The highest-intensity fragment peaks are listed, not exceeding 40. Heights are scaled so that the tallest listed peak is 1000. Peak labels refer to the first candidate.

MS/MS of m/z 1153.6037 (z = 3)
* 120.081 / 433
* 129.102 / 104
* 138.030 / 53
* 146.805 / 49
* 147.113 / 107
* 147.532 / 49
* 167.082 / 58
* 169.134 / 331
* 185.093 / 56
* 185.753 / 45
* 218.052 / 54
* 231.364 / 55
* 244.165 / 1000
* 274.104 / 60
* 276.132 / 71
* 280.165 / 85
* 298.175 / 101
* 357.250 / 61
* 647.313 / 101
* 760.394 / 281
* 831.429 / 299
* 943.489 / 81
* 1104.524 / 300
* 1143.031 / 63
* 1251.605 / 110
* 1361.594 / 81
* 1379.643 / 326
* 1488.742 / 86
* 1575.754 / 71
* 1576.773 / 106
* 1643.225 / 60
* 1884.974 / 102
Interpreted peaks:
120.08,imm F
129.10,y1-18
147.11,y1
167.08,internal PS-18
185.09,internal PS
244.17,y2
274.10,internal SAD
276.13,internal FQ
280.17,internal PSI-18
298.18,internal PSI
357.25,y3
647.31,b5
760.39,b6
831.43,b7
1104.52,b10
1251.61,b11
1379.64,b12
1575.75,b14
Hits:
1. (+42.01)-HPQELLASADFQPVPSIVGVNNNEFGWLIPK | 35%

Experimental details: The material is from Homo sapiens. Sample details: run type: fraction series; material: kidney cortex biopsy, pooled; fraction: gel slice 12. Cleaved with trypsin. Analysis was carried out on Q Exactive HF.